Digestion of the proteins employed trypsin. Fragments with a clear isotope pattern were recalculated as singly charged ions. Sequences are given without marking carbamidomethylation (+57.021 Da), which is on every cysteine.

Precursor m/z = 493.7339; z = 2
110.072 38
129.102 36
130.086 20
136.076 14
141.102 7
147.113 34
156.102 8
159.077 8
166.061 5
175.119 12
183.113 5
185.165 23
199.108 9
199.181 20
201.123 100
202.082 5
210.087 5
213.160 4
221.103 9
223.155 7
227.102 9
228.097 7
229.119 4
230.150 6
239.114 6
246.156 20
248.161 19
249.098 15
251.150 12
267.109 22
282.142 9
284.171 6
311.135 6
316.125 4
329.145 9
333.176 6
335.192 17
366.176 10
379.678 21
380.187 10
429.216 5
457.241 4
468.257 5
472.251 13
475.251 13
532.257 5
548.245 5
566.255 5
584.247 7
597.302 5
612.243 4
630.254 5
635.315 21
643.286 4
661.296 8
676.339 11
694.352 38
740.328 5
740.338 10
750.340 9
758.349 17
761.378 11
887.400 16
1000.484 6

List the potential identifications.
DIPEM[Oxidation]THK
Est. probability: 99%

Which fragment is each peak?
110.072 imm. H
129.102 y1-18
130.086 y1-17
147.113 y1
201.123 a2
229.119 b2
284.171 y2
379.678 y6^2
468.257 y4-64
532.257 y4
597.302 y5-64
612.243 internal-PEM[Oxidation]TH
643.286 y5-18
661.296 y5
694.352 y6-64
740.338 y6-18
758.349 y6

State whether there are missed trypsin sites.
There are none.

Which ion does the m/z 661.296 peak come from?
m/z 661.296 is due to y5, that is, the last 5 residues (EMTHK), charge 1+.

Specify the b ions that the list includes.
b2.